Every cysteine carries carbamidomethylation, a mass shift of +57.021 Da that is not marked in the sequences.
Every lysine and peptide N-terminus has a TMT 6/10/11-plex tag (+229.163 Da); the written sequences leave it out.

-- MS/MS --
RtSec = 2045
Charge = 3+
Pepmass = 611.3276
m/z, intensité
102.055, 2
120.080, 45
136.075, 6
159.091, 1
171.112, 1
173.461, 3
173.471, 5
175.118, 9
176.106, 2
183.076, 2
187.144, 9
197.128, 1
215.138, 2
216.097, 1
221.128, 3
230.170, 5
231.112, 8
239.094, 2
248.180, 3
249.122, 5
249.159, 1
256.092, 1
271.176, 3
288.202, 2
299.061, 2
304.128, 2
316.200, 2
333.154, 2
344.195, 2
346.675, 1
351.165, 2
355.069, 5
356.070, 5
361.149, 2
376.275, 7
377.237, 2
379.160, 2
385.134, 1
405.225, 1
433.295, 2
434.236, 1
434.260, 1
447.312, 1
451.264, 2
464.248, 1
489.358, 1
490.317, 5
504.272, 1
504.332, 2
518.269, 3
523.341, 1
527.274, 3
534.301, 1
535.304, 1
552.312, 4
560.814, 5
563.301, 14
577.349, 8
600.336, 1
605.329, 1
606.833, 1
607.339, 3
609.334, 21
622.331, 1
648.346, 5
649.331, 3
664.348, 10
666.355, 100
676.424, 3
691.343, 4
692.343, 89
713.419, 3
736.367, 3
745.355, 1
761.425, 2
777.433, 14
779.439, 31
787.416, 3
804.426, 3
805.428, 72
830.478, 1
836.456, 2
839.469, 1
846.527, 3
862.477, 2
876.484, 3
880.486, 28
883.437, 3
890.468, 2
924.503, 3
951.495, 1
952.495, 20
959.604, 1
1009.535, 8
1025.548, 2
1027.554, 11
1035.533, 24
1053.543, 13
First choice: FGEEIFTIGGTYLR
Confidence: 0.99
Elemental formula: C83[13C]4H131N18[15N]O24
Calculated monoisotopic mass: 1830.9719 Da
Precursor error: -6.0 ppm
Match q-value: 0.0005
Source protein: Acyltransferase-like protein (CTHT_0068560, G0SH37)
Protein's organism: Chaetomium thermophilum
Order not shown by the fragments: none
Explained peaks:
- 666.355: y6+
- 692.343: b4+
- 805.428: b5+
- 120.080: Imm-F
- 779.439: y7+
- 880.486: y8+
- 1035.533: b7-H2O+
- 609.334: y5+
- 952.495: b6+
- 563.301: b3+
- 777.433: a5+
- 1053.543: b7+
- 1027.554: y9+
- 664.348: a4+
- 187.144: int TI-CO
- 175.118: y1+
- 231.112: int FT-H2O
- 1009.535: y9-H2O+
- 136.075: Imm-Y
- 230.170: intact tag
- 648.346: y6-H2O+
- 249.122: int FT
- 552.312: y4+
- 649.331: y6-NH3+
- 271.176: y2-NH3+
- 924.503: a6+
- 221.128: int FT-CO
- 787.416: b5-H2O+
- 451.264: y3+
- 377.237: b1+
- 215.138: int TI
- 379.160: int GGTY
- 1025.548: a7+
- 862.477: y8-H2O+
- 102.055: Imm-E
- 288.202: y2+
- 761.425: y7-H2O+
- 434.260: b2+
- 535.304: a3+
- 216.097: int GGT
- 534.301: y4-H2O+
- 434.236: y3-NH3+
- 605.329: parent-H2O+++
- 171.112: int IG
- 197.128: int TI-H2O

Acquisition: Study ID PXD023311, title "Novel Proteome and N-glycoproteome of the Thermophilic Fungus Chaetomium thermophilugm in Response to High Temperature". Organism(s): Thermochaetoides thermophila. Sample conditions: strain: CGMCC 3.17990; material: mycelium; medium: CCM medium; time: 3 days growth; temperature: 30, 50 and 55 °C mixed in one TMT set; fraction: 8. Protease for the digest: trypsin. The mass spectrometer used was Q Exactive Plus, with HCD as the fragmentation method.